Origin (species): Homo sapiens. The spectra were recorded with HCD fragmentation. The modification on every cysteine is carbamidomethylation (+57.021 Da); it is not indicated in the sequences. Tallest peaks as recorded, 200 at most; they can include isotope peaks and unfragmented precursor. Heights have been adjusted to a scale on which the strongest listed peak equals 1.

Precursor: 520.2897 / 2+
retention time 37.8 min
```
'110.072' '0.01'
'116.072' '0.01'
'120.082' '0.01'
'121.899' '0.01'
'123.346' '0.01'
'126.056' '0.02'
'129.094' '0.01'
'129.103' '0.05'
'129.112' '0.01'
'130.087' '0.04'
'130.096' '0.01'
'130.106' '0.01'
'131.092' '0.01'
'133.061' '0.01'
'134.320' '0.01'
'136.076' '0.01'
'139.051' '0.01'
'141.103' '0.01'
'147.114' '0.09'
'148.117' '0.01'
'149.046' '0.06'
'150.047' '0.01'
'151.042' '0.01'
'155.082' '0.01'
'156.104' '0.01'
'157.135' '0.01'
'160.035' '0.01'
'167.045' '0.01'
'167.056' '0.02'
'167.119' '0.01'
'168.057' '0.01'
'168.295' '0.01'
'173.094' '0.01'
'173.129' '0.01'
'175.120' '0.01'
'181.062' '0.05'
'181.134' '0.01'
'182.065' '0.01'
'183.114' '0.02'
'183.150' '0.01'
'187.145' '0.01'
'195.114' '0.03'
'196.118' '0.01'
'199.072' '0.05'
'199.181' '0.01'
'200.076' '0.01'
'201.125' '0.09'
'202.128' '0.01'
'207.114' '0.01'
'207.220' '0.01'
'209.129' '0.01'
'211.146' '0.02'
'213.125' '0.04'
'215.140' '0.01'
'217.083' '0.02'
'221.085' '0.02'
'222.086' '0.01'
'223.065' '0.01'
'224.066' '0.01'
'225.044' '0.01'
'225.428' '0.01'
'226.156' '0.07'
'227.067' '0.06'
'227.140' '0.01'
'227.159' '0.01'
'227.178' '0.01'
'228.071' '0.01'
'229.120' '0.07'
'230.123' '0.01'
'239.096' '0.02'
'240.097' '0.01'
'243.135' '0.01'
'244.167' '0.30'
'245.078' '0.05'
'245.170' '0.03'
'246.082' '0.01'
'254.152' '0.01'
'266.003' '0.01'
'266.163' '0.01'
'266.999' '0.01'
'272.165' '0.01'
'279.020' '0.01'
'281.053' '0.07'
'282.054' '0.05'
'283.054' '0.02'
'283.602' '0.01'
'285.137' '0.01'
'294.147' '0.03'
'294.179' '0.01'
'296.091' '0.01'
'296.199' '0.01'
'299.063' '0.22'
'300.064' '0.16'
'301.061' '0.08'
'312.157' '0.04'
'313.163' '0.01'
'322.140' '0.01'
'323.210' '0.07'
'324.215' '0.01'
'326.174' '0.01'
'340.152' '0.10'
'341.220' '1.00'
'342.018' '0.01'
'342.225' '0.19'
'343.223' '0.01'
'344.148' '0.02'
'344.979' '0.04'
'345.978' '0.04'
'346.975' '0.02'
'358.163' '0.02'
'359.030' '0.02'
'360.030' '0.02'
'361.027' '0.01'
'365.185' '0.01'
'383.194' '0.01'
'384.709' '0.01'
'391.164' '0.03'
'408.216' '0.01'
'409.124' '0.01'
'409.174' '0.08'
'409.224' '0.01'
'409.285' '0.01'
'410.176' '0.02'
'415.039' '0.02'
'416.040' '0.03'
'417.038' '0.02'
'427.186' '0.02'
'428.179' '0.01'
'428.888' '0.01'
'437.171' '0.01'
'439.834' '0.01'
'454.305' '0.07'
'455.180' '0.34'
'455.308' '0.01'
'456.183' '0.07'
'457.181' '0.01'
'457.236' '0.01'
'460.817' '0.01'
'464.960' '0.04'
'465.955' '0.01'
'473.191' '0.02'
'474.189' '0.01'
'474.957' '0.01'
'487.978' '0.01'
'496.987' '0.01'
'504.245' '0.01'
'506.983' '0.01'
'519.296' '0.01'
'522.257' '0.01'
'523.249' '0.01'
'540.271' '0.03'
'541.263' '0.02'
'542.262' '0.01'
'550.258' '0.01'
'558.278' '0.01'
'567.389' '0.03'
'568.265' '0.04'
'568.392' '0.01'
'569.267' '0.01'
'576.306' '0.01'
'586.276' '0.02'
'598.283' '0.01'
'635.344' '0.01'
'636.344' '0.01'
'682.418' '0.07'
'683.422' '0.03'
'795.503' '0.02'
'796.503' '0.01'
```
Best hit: EDLDLIPPK
Confidence: 99%
Not ruled out: nothing close
Modified residues: none
Molecular formula: C47H78N10O16
Theoretical neutral mass: 1038.5597 Da
Precursor error: +4.9 ppm
Bonds covered: 7 of 8
Stretches of unproven order: E1-D2
Assigned peaks:
129.103 y1-H2O
130.087 y1-NH3
131.092 y1-NH3 13C
147.114 y1
148.117 y1 13C
167.119 internal PP-CO
183.150 internal IP-CO
195.114 internal PP
196.118 internal PP 13C
199.181 internal LI-CO
201.125 internal DL-CO
202.128 internal DL-CO 13C
211.146 internal IP
217.083 a2
226.156 y2-H2O
227.067 b2-H2O
227.140 y2-NH3
227.159 y2-H2O 13C
227.178 internal LI
229.120 internal DL
230.123 internal DL 13C
244.167 y2
245.078 b2
245.170 y2 13C
246.082 b2 13C
323.210 y3-H2O
324.215 y3-H2O 13C
340.152 b3-H2O
341.220 y3
342.225 y3 13C
344.148 internal DLD
358.163 b3
454.305 y4
455.180 b4-H2O
455.308 y4 13C
456.183 b4-H2O 13C
457.236 internal DLDL
473.191 b4
558.278 a5
567.389 y5
568.265 b5-H2O
568.392 y5 13C
569.267 b5-H2O 13C
586.276 b5
682.418 y6
683.422 y6 13C
795.503 y7
796.503 y7 13C